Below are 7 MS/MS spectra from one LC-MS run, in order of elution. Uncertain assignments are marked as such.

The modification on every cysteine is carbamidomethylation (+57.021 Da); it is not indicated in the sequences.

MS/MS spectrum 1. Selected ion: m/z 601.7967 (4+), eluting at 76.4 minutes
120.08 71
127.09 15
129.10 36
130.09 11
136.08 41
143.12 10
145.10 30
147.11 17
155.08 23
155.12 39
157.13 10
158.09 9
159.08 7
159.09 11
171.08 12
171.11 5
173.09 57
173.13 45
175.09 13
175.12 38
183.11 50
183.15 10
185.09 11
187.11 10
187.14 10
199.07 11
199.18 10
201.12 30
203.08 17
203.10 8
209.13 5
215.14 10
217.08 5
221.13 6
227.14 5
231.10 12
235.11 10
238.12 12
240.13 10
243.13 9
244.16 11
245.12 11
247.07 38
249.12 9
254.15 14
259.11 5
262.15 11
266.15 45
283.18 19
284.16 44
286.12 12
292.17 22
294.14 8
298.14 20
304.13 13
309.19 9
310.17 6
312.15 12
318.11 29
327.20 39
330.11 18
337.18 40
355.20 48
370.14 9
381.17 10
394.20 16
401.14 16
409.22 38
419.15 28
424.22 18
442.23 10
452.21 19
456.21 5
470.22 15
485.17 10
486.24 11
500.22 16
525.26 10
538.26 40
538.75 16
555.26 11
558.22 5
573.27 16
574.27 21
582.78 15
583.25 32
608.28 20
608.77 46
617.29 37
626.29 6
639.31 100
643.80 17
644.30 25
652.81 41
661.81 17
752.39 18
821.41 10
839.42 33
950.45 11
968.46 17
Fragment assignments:
ion	m/z
y(1) +R	175.12
y(2) +S	262.15
y(3) +F	409.22
y(4) +E	538.26
y(5) +T	639.31
y(6) +L	752.39
y(7) +S	839.42
y(8) +E	968.46
b(10) 2+	582.78
b(11) 2+ +S	626.29
b(12) 2+ +A	661.81
y(1)-NH3	158.09
y(2)-NH3	245.12
y(7)-H2O	821.41
y(8)-H2O	950.45
b(9)-NH3 2+	538.75
b(10)-NH3 2+	574.27
b(11)-H2O 2+	617.29
b(12)-H2O 2+	652.81
F immonium	120.08
Suggested sequence: QQIQHHSSFASALESLTEFSR as its M+1 isotope
Confidence in the match: 0.99
Modifications: none
Protein: Fanconi anemia group J protein homolog (Brip1, Q5SXJ3)
Position in protein: 869-889

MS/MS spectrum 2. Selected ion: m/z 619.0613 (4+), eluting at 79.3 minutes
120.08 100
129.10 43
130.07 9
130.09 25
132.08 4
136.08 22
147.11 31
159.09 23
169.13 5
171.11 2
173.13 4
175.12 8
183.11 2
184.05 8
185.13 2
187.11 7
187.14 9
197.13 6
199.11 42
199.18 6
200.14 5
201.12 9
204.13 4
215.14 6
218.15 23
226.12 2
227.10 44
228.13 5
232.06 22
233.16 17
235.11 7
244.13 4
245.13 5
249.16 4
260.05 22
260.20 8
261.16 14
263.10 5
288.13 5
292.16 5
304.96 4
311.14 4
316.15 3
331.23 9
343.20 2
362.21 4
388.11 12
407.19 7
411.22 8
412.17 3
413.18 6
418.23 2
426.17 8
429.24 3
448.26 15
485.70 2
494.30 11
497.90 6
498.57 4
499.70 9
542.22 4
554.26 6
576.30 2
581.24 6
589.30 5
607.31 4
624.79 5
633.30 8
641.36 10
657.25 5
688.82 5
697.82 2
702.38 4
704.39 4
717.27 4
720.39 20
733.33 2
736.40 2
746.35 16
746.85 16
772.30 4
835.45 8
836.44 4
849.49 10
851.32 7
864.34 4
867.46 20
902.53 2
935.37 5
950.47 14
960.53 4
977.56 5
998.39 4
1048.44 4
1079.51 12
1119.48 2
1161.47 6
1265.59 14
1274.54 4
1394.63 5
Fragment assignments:
ion	m/z
y(1) +K	147.11
y(2) +A	218.15
y(3) +L	331.23
y(4) +Y	494.30
y(5) +F	641.36
y(7) +GH	835.45
y(7) 2+	418.23
y(8) +D	950.47
y(9) +E	1079.51
y(10) +W	1265.59
y(10) 2+	633.30
y(11) +E	1394.63
y(11) 2+	697.82
y(12) 2+ +P	746.35
y(12) 3+	497.90
b(2) +YK	292.16
b(3) +D	407.19
b(5) +VT	607.31
b(6) +L	720.39
b(7) +F	867.46
y(1)-H2O	129.10
y(1)-NH3	130.09
y(2)-H2O	200.14
y(2)-NH3	201.12
y(10)-NH3 2+	624.79
y(11)-H2O 2+	688.82
b(5)-H2O	589.30
b(6)-H2O	702.38
internal LA	185.13
internal TL-CO	187.14
internal TL-H2O	197.13
internal PE-CO	199.11
internal TL	215.14
internal PE	227.10
internal LF-CO	233.16
internal KD	244.13
internal LF	261.16
internal FY	311.14
internal KDV	343.20
internal TLF	362.21
internal PEW	413.18
internal DVTL	429.24
internal PEWE	542.22
internal PEWED	657.25
F immonium	120.08
Y immonium	136.08
W immonium	159.09
y(12) 2+ iso1	746.85
Suggested sequence: YKDVTLFLPEWEDGHFYLAK as its M+2 isotope
Confidence in the match: 0.99
Modifications: none
Protein: Serine/threonine-protein kinase ATR (Atr, Q9JKK8)
Position in protein: 2019-2038

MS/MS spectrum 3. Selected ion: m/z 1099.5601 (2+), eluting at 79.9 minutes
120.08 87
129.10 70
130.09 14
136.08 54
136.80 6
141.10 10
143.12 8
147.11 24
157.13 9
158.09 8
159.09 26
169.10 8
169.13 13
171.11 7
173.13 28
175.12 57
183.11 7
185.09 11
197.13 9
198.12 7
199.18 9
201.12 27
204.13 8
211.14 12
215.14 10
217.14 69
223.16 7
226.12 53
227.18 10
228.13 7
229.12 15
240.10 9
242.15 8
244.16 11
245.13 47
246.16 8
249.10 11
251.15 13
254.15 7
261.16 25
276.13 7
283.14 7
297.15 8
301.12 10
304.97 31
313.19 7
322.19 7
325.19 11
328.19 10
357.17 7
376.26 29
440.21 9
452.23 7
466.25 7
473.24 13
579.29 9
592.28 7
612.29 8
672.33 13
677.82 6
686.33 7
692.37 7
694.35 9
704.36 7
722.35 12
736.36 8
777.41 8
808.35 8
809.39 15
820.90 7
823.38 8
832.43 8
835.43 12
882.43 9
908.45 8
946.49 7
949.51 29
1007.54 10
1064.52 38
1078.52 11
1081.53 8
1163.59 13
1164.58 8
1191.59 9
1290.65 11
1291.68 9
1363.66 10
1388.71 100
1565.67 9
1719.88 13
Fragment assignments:
ion	m/z
y(1) +K	147.11
y(2) +N	261.16
y(5) +YTF	672.33
y(6) +H	809.39
y(7) +V	908.45
y(8) +V	1007.54
b(2) +N(+0.98)L	229.12
b(3) +V	328.19
b(6) +EQH	722.35
b(7) +I	835.43
b(9) +QD	1078.52
b(10) +I	1191.59
b(11) +V	1290.65
y(1)-H2O	129.10
y(1)-NH3	130.09
b(4)-NH3	440.21
a(2)	201.12
a(6)	694.35
internal VEQ	357.17
F immonium	120.08
Y immonium	136.08
Suggested sequence: N(+0.98)LVEQHIQDIVVHYTFNK
Confidence in the match: 0.95
Modifications: deamidation on N1
Error: -5.1 ppm
Protein: Dolichyl-diphosphooligosaccharide--protein glycosyltransferase subunit 1 (Rpn1, Q91YQ5)
Position in protein: 416-433

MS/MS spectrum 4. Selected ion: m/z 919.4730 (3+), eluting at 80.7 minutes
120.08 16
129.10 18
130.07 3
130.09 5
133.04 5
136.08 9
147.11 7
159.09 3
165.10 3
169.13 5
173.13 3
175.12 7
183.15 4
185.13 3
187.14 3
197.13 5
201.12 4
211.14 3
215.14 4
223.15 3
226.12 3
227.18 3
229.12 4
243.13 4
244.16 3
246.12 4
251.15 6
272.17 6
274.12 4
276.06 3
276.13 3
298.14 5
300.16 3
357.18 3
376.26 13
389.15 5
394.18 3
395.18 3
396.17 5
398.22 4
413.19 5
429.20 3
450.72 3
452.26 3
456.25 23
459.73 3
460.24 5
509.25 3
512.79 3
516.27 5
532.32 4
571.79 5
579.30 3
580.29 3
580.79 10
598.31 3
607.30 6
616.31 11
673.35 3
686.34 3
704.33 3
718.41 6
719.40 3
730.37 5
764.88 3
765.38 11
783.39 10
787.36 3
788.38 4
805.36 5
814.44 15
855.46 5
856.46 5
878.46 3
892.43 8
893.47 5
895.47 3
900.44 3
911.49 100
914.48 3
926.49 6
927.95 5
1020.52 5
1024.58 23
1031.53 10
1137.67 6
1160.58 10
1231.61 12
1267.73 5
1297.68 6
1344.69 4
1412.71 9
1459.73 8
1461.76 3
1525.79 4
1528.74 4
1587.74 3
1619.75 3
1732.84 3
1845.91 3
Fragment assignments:
ion	m/z
y(1) +K	147.11
y(4) +PTD	460.24
y(7) +PTR	814.44
y(8) +P	911.49
y(8) 2+	456.25
y(9) +L	1024.58
y(9) 2+	512.79
y(10) +I	1137.67
y(11) +C	1297.68
y(12) +D	1412.71
y(13) +L	1525.79
b(8)	704.33
b(9) +T	805.36
b(10) 2+ +L	459.73
b(11) +L	1031.53
b(11) 2+	516.27
b(12) +E	1160.58
b(12) 2+	580.79
b(13) +A	1231.61
b(13) 2+	616.31
b(14) +L	1344.69
b(15) +D	1459.73
b(15) 2+	730.37
b(16) +C	1619.75
b(17) +I	1732.84
b(18) +L	1845.91
b(20) 2+ +PP	1020.52
y(1)-H2O	129.10
y(1)-NH3	130.09
y(5)-NH3 2+	300.16
y(8)-H2O	893.47
b(2)-H2O	226.12
b(9)-H2O	787.36
b(9)-H2O 2+	394.18
b(10)-H2O	900.44
b(10)-H2O 2+	450.72
b(12)-H2O 2+	571.79
b(13)-H2O 2+	607.30
internal LP-CO	183.15
internal AL	185.13
internal TL-CO	187.14
internal TL-H2O	197.13
internal LD-CO	201.12
internal LP	211.14
internal TL	215.14
internal LL	227.18
internal LD	229.12
internal LE	243.13
internal CI-CO	246.12
internal CI	274.12
internal DC	276.06
internal LDC	389.15
internal EALD	429.20
internal PPTR	452.26
C(cam) immonium	133.04
Suggested sequence: KDGSASGTTLLEALDCILPPTRPTDK
Confidence in the match: 0.99
Modifications: only the fixed ones
Error: -3.3 ppm
Protein: Elongation factor 1-alpha 1 (Eef1a1, P10126)
Position in protein: 219-244

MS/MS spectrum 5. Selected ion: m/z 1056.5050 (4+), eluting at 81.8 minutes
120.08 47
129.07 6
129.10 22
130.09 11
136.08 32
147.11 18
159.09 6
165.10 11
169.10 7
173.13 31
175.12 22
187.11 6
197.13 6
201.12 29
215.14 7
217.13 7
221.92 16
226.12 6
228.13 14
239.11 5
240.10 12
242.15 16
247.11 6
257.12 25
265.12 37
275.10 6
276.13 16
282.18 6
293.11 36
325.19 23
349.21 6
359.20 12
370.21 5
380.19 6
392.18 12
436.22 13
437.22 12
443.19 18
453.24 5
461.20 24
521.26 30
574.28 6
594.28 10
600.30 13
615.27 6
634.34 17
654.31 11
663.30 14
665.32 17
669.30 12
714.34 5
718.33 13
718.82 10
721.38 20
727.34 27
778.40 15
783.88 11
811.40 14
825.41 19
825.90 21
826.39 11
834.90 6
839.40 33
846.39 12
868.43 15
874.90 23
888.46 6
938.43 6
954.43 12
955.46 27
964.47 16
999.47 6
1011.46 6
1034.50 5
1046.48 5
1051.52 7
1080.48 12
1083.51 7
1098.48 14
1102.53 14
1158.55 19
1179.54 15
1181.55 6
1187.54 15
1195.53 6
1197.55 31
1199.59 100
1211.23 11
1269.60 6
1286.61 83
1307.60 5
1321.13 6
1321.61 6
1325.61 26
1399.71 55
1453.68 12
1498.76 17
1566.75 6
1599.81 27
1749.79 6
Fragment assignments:
ion	m/z
y(1) +R	175.12
y(6)	594.28
y(7) +A	665.32
y(8) +I	778.40
y(9) +W	964.47
y(11) +GH	1158.55
y(12) +Y	1321.61
y(16) 2+	846.39
y(17) 2+ +G	874.90
y(21) 2+	1102.53
y(23) 2+ +AD	1195.53
b(2) +EY	293.11
b(3) +V	392.18
y(10)-H2O	1083.51
b(2)-H2O	275.10
b(4)-H2O	461.20
b(5)-H2O	574.28
a(2)	265.12
internal LQQ	370.21
internal HLAD	437.22
F immonium	120.08
Y immonium	136.08
W immonium	159.09
Suggested sequence: EYVSIASGGFMALQQHLADINVEGPESGYGHWIASTSGSR as its M+1 isotope
Confidence in the match: 0.80
Also possible: EYVSIASGGFMALQQHLADIN(+0.98)VEGPESGYGHWIASTSGSR, 0.05; another sequence or form, 0.15
Protein: TBC1 domain family member 23 (Tbc1d23, Q8K0F1)
Position in protein: 425-464

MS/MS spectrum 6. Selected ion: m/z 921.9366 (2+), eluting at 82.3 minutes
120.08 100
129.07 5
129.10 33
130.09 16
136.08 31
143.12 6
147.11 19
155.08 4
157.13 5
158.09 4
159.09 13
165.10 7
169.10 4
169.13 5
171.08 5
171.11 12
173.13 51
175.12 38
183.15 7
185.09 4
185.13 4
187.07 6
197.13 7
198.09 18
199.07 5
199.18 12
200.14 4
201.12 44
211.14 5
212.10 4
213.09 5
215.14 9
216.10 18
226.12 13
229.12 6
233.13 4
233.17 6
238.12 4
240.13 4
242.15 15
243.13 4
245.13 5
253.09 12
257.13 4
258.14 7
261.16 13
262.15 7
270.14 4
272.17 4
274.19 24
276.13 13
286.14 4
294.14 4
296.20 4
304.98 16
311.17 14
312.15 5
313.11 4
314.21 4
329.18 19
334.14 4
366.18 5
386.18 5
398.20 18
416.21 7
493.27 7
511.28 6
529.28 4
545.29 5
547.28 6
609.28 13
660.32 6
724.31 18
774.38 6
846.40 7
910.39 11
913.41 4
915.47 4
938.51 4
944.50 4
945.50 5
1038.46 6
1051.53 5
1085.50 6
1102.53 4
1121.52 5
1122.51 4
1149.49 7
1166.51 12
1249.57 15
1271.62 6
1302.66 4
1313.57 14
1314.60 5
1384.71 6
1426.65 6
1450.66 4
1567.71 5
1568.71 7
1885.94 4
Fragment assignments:
ion	m/z
y(1) +K	147.11
y(5)	609.28
y(6) +D	724.31
y(7) +W	910.39
y(8) +Q	1038.46
y(9) +Q	1166.51
y(10) +F	1313.57
y(11) +L	1426.65
b(2) +SL	201.12
b(3) +Q	329.18
b(4) +S	416.21
y(1)-H2O	129.10
y(1)-NH3	130.09
y(2)-H2O	258.14
y(5)-CH4SO	545.29
y(6)-CH4SO	660.32
y(7)-CH4SO	846.40
y(9)-NH3	1149.49
y(10)-CH4SO	1249.57
b(3)-H2O	311.17
b(3)-NH3	312.15
b(4)-H2O	398.20
b(5)-H2O	511.28
b(8)-NH3	915.47
a(2)	173.13
internal QS-H2O	198.09
internal QS	216.10
internal VE	229.12
internal LF-CO	233.17
internal LQ	242.15
internal QQ	257.13
internal LF	261.16
internal FQ	276.13
internal M(+15.99)SV	334.14
F immonium	120.08
W immonium	159.09
Suggested sequence: SLQSLFQQWDM(+15.99)SVEK as its M+1 isotope
Confidence in the match: 0.99
Modifications: oxidation on M11
Protein: Predicted gene 1140 (Gm14692, A2BH01)
Position in protein: 121-135

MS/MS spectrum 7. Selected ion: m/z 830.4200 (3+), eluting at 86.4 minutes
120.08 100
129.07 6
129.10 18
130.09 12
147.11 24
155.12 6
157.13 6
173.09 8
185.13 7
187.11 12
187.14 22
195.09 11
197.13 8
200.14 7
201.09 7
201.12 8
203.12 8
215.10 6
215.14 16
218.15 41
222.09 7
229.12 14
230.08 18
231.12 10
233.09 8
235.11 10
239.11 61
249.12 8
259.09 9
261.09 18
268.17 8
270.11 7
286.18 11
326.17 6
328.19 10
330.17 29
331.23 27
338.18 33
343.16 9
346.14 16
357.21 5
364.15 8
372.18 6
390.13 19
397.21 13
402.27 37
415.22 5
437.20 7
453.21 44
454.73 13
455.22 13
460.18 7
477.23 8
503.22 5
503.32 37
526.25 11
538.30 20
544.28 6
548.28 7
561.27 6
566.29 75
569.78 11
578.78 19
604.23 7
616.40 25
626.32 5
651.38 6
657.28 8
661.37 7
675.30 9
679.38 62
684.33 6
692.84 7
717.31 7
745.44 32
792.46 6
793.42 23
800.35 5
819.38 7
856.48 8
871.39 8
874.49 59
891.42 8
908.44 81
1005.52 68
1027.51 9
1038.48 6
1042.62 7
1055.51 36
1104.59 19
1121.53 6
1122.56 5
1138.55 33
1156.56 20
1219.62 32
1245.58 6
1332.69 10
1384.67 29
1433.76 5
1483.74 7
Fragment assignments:
ion	m/z
y(1) +K	147.11
y(2) +A	218.15
y(3) +L	331.23
y(4) +A	402.27
y(5) +T	503.32
y(6) +L	616.40
y(7) +E	745.44
y(8) +E	874.49
y(9) +M	1005.52
y(10) +V	1104.59
y(11) +D	1219.62
y(12) +L	1332.69
b(2) +TH	239.11
b(3) +V	338.18
b(4) +D	453.21
b(5) +I	566.29
b(6) +L	679.38
b(7) +N	793.42
b(7) 2+	397.21
b(8) +D	908.44
b(8) 2+	454.73
b(9) +F	1055.51
b(10) +T	1156.56
b(10) 2+	578.78
b(12) +LD	1384.67
b(12) 2+	692.84
b(13) +V	1483.74
y(1)-H2O	129.10
y(1)-NH3	130.09
y(2)-H2O	200.14
y(2)-NH3	201.12
y(8)-H2O	856.48
b(5)-H2O	548.28
b(6)-H2O	661.37
b(8)-NH3	891.42
b(9)-NH3	1038.48
b(10)-H2O	1138.55
b(10)-H2O 2+	569.78
b(11)-H2O 2+	626.32
b(12)-NH3 2+	684.33
a(5)	538.30
a(6)	651.38
internal AL-CO	157.13
internal TA	173.09
internal AL	185.13
internal VD-CO	187.11
internal TL-CO	187.14
internal TL-H2O	197.13
internal VM-CO	203.12
internal VD	215.10
internal TL	215.14
internal DI	229.12
internal ND	230.08
internal VM	231.12
internal ME-CO	233.09
internal FT	249.12
internal EE	259.09
internal ME	261.09
internal LTA-H2O	268.17
internal LTA	286.18
internal VDI	328.19
internal TLD	330.17
internal LND	343.16
internal DVM	346.14
internal TALA	357.21
internal DFT	364.15
internal EEL	372.18
internal MEE	390.13
internal ELTA	415.22
internal DFTL	477.23
internal MEEL	503.22
F immonium	120.08
Suggested sequence: THVDILNDFTLDVMEELTALAK as its M+1 isotope
Confidence in the match: 0.99
Modifications: none
Protein: Uridine 5'-monophosphate synthase (Umps, P13439)
Position in protein: 282-303

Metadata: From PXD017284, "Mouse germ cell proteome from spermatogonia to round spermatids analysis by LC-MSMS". Organism: Mus musculus. Digestion of the proteins employed trypsin. Spectra from Q Exactive HF, fragmentation method HCD.